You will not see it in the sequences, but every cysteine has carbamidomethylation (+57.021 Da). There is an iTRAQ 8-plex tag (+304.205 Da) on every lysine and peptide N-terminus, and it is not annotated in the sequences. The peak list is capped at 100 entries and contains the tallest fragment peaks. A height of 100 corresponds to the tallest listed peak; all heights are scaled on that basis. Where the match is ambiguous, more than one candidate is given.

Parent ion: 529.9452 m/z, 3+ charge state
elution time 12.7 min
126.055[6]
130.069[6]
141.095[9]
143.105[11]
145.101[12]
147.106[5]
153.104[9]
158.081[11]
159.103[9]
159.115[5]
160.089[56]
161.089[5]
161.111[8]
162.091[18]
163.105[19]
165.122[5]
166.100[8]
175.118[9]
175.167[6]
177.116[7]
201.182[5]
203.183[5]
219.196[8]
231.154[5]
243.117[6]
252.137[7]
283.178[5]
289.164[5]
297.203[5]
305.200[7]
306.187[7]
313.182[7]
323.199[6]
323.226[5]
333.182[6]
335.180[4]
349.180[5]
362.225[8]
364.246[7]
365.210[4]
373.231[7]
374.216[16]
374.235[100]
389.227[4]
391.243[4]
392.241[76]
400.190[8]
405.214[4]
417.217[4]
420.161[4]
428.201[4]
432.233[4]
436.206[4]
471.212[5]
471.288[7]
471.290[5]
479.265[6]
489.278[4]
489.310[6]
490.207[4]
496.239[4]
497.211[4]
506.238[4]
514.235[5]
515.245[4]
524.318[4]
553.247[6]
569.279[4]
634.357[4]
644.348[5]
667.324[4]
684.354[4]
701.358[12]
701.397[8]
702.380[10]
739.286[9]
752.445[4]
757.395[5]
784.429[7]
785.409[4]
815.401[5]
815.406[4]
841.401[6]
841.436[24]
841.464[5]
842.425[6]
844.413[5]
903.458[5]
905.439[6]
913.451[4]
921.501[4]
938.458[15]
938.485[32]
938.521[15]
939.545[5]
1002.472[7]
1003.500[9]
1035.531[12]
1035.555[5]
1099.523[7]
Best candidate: SPPPGM[Oxidation]GLNQNR - near certain, 98%
Elemental formula: C59[13C]7H110N21[15N]O21S; Calculated monoisotopic mass: 1586.8142 Da; Mass error: -0.3 ppm; Explained intensity: 18%; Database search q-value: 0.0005; From protein: Splicing factor, proline- and glutamine-rich (Sfpq, Q8VIJ6); Residues: 33-44; Organism: Mus musculus; Precursor neutral mass: 1586.814 Da; Residues the ladder does not order: P4-M6, L8-N9
Fragment annotation: 175.12 y1+ +R | 289.16 y2+ +N | 417.22 y3+ +Q | 644.35 y5+ +LN | 701.36 y6+ +G | 1002.47 y9+ +PGM[Oxidation] | 1099.52 y10+ +P | 392.24 b1+ +S | 400.19 y3-NH3+ | 514.24 y4-NH3+ | 1035.53 y10-CH4SO+ | 471.29 b2-H2O+ | 364.25 a1+

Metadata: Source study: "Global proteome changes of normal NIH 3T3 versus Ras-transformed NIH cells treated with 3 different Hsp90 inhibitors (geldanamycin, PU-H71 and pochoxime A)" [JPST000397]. Organism(s): Mus musculus. The sample: material: cultured fibroblast cells; time: 24 h treatment; medium: DMEM with 10% fetal bovine serum; mixed in run: normal NIH-3T3 and Ras-transformed NIH-3T3 cells treated with vehicle (DMSO), geldanamycin, PU-H71 or pochoxime A. Digest: trypsin. Analysis was carried out on TripleTOF 5600.